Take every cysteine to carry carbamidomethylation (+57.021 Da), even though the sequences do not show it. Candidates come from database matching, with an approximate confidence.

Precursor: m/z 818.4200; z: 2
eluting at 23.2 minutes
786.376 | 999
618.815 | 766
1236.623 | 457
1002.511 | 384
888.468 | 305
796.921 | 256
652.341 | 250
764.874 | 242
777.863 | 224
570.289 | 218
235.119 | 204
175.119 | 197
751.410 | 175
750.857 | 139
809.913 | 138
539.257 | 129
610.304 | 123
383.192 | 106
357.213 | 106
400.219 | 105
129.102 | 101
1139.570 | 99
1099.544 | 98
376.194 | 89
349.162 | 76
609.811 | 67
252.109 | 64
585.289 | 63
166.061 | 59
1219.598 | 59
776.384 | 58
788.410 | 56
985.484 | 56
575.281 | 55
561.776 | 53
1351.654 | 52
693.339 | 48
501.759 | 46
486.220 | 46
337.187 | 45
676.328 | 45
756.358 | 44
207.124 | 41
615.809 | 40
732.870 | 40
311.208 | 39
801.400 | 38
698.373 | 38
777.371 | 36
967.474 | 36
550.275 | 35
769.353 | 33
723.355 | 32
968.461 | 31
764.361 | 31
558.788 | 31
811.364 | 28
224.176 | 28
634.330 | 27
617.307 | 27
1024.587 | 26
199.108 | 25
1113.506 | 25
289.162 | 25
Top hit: [+43.0058]-KLDPHNHVLYSNR, probability 99%
PTMs: carbamylation on the N-terminus
Theoretical neutral mass: 1634.8277 Da
Intensity explained: 60%
From protein: Stress-induced-phosphoprotein 1 (STIP1, P31948)
Location: 32-44
Observed mass: 1634.825 Da
Residues whose order the peaks leave open: none
What each peak is: 618.815 -> y10++; 1236.623 -> y10+; 1002.511 -> y8+; 888.468 -> y7+; 652.341 -> y5+; 570.289 -> y9++; 235.119 -> PH internal; 175.119 -> y1+; 751.410 -> y6+; 809.913 -> precursor-NH3++; 539.257 -> y4+; 610.304 -> y10-NH3++; 383.192 -> b3-NH3+; 400.219 -> b3+; 1139.570 -> y9+; 376.194 -> y3+; 349.162 -> PHN internal; 609.811 -> y10-H2O++; 252.109 -> HN internal; 585.289 -> PHNHV internal; 1219.598 -> y10-NH3+; 985.484 -> y8-NH3+; 561.776 -> y9-NH3++; 1351.654 -> y11+; 501.759 -> y8++; 486.220 -> PHNH internal; 676.328 -> y11++; 207.124 -> PH-CO internal; 732.870 -> y12++; 698.373 -> PHNHVL internal; 967.474 -> b8-NH3+; 634.330 -> b5+; 617.307 -> b5-NH3+; 289.162 -> y2+

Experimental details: The sample derives from Homo sapiens. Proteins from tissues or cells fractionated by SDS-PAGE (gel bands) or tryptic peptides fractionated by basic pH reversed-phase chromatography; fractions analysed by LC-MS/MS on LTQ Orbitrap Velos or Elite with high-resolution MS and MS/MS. Sample conditions: clinical group: histologically normal; time: adult; material: natural killer cells; extract: basic reversed-phase peptide fractionation; method: basic reversed-phase fractionation, LTQ Orbitrap Elite; fraction: 13. The technique used to fragment the peptides was HCD.